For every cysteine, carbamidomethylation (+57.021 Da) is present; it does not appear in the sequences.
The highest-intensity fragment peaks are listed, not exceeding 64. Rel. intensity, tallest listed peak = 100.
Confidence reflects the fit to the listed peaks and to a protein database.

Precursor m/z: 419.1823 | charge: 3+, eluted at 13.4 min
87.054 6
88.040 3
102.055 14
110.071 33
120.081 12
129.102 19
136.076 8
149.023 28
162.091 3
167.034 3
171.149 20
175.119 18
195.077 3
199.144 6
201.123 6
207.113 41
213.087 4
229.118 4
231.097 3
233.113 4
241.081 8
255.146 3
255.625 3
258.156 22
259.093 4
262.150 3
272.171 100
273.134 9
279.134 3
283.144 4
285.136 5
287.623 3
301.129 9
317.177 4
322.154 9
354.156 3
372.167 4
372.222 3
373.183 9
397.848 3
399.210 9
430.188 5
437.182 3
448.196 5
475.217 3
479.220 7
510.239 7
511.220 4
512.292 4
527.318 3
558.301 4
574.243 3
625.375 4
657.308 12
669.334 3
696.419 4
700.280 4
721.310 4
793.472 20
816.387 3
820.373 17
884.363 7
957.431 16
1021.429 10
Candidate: SFHYFHDM[Oxidation]R
Confidence in the match: secure
Close rivals: nothing close
PTMs: oxidation on M8; Molecular formula: C57H74N16O15S; Calculated mass: 1254.5240 Da; Intensity explained: 44%; Cleavages seen: 7 of 8; Source protein: Neutral ceramidase (SMACR_03841, A0A8S9A0L2); Precursor neutral mass: 1254.525 Da; Order not shown by the fragments: S1-F2
Annotation: 88.04 [imm. D], 110.07 [imm. H], 120.08 [imm. F], 136.08 [imm. Y], 175.12 [y1], 207.11 [a2], 255.63 [y4-CH4SO(2+)], 258.16 [y2-CH4SO], 287.62 [y4(2+)], 322.15 [y2], 354.16 [b3-H2O], 372.17 [b3], 373.18 [y3-CH4SO], 397.85 [p-CH4SO(3+)], 437.18 [y3], 448.20 [int. FHY], 479.22 [y7-CH4SO(2+)], 510.24 [y4-CH4SO], 511.22 [y7(2+)], 574.24 [y4], 657.31 [y5-CH4SO], 721.31 [y5], 820.37 [y6-CH4SO], 884.36 [y6], 957.43 [y7-CH4SO], 1021.43 [y7]
Another precursor seems to contribute: NTNTSYAKPALIHSR (4+), giving 262.15 [y2], 399.21 [y3], 512.29 [y4], 625.38 [y5], 696.42 [y6], 793.47 [y7]

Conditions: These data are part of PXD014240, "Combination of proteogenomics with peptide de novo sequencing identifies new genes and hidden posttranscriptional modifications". The sample is from Sordaria macrospora. Conditions of this sample: strain: R19027 (wild type); genotype: wild type; genome: PRJNA391581; material: mycelium; time: 7 days; medium: BMM liquid medium; method: trypsin digestion, pH 8. Proteolytic enzyme: trypsin.